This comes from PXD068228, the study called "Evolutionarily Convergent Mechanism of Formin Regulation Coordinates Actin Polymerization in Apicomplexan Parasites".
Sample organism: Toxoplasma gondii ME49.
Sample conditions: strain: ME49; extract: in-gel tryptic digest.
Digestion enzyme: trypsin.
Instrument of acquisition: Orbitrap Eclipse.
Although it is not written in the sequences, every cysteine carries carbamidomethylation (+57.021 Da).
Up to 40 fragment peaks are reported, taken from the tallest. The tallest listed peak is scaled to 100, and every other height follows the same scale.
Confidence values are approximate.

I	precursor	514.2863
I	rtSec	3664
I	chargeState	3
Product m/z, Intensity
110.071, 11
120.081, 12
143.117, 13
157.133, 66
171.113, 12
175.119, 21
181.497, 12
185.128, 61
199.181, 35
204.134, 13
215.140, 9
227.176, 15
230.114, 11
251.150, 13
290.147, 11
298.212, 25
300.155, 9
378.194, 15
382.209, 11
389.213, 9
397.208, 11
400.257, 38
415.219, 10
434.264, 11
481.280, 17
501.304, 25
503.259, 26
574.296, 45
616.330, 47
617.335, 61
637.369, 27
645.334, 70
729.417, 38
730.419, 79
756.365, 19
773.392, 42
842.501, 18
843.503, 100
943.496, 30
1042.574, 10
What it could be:
#1 AGTVAVVGLQAANVDR (99%)
Elemental formula: C65H113N21O22 | Theoretical neutral mass: 1539.8369 Da | Backbone bonds with an ion: 10 of 15 | Protein: FUSE-binding protein 2 / KH-type splicing regulatory protein (FUBP2, A0A125YI48) | Position in protein: 363-378 | Taxon: Toxoplasma gondii | Measured neutral mass: 1539.837 Da | Order not shown by the fragments: A1-T3, V4-V6, G8-L9
Peak identities: y(1) = 175.119, b(3) = 230.114, y(2) = 290.147, y(7)-H2O++ = 378.194, b(5)-H2O = 382.209, y(3) = 389.213, b(6)-H2O = 481.280, y(4) = 503.259, y(5) = 574.296, b(8)-H2O = 637.369, y(6) = 645.334, y(7)-NH3 = 756.365, y(7) = 773.392, y(9) = 943.496, y(10) = 1042.574
Looks chimeric with: ALLIDTPVGK [z=2] - b(2) = 185.128, y(2) = 204.134, b(3) = 298.212, y(4) = 400.257, y(5) = 501.304, y(6) = 616.330, y(7) = 729.417, y(8) = 842.501